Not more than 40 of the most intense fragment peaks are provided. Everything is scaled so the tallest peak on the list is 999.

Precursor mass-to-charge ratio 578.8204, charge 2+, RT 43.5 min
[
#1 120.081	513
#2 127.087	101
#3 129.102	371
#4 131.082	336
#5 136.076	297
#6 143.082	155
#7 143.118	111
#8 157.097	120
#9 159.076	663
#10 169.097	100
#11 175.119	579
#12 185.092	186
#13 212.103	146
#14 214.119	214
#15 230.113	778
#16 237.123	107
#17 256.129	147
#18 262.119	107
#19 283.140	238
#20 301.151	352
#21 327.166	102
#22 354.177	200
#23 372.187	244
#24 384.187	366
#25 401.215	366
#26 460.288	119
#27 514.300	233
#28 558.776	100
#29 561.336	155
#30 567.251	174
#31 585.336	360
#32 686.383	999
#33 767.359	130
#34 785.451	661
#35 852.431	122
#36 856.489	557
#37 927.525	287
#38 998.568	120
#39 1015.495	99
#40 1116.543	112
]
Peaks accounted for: 686.383 y6+, 230.113 b3+, 159.076 b2+, 785.451 y7+, 175.119 y1+, 856.489 y8+, 401.215 y3+, 384.187 y3-NH3+, 585.336 y5+, 301.151 b4+, 131.082 a2+, 927.525 y9+, 372.187 b5+, 283.140 b4-H2O+, 514.300 y4+, 214.119 internal AAA, 354.177 b5-H2O+, 143.082 internal AA, 212.103 b3-H2O+, 998.568 y10+
Assignment: SAAAAVTALPER [99%]
Modified residues: none | Chemical formula: C49H85N15O17 | Theoretical neutral mass: 1155.6248 Da | Explained intensity: 71% | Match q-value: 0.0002 | Protein match: Geranylgeranyl transferase type-2 subunit alpha (PTSG_04923, F2U906)

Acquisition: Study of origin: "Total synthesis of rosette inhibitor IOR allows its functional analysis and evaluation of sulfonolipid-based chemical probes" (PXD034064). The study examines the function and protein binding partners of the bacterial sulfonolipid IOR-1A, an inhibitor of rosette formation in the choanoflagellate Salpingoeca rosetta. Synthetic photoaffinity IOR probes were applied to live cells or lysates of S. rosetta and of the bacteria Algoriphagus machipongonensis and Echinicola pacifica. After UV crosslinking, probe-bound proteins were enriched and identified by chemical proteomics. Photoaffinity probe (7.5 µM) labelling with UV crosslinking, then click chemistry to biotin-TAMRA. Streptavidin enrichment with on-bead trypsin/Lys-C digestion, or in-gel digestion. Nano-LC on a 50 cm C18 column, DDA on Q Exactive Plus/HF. Proteolysis: trypsin.